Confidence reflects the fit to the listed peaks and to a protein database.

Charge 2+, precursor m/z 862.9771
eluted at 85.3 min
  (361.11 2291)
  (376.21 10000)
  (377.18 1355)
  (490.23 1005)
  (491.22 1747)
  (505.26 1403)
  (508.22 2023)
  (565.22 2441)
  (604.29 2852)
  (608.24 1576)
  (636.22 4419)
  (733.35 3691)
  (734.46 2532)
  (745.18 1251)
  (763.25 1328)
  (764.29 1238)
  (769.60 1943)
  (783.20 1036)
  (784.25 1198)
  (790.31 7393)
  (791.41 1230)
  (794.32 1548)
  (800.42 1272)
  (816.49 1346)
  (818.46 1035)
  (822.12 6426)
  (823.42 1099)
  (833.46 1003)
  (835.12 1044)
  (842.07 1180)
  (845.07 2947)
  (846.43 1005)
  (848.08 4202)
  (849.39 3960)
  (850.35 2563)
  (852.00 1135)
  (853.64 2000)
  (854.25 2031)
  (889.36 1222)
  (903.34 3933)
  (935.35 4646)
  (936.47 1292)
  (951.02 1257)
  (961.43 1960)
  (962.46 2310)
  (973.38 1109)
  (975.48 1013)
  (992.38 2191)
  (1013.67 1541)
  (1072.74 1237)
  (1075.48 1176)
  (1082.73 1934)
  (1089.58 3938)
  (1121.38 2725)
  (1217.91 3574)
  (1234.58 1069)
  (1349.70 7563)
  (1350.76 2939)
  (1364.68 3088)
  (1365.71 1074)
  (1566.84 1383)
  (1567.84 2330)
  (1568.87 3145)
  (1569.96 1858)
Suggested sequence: (tmt)-MFGAWLGELDK(tmt)
Assignment confidence: 0.99
Could also be: none close
Calculated monoisotopic mass: 1723.9373 Da
Bond coverage: 10 of 10
Species: Homo sapiens
Neutral mass: 1723.940 Da
What each peak is:
| m/z | ion |
|---|---|
| 376.21 | y1 |
| 491.22 | y2 |
| 604.29 | y3 |
| 733.35 | y4 |
| 790.31 | y5 |
| 903.34 | y6 |
| 1089.58 | y7 |
| 1364.68 | y10 |
| 361.11 | b1 |
| 508.22 | b2 |
| 565.22 | b3 |
| 636.22 | b4 |
| 935.35 | b6 |
| 992.38 | b7 |
| 1121.38 | b8 |
| 1234.58 | b9 |
| 1349.70 | b10 |
| 490.23 | b2-H2O |
| 608.24 | a4 |
| 794.32 | a5 |
| 377.18 | y1 M+1 |
| 791.41 | y5 M+1 |
| 936.47 | b6 M+1 |
| 1350.76 | b10 M+1 |
| 1365.71 | y10 M+1 |

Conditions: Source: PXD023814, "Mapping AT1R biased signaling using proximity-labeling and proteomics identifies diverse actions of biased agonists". Sample species: Homo sapiens. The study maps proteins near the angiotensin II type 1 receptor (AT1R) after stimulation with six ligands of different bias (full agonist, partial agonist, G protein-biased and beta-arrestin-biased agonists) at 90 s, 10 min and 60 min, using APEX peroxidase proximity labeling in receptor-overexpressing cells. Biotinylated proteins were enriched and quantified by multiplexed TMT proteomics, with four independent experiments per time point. Conditions of this sample: material: cells (streptavidin-enriched proximity-labeled proteins); genotype: doxycycline-inducible AT1R-APEX overexpression; extract: biotin-streptavidin enrichment; method: TMT multiplexed labeling, Orbitrap. For digestion, trypsin was used. MS/MS fragmentation: CID. Expect fragment mass errors of up to 0.5 m/z.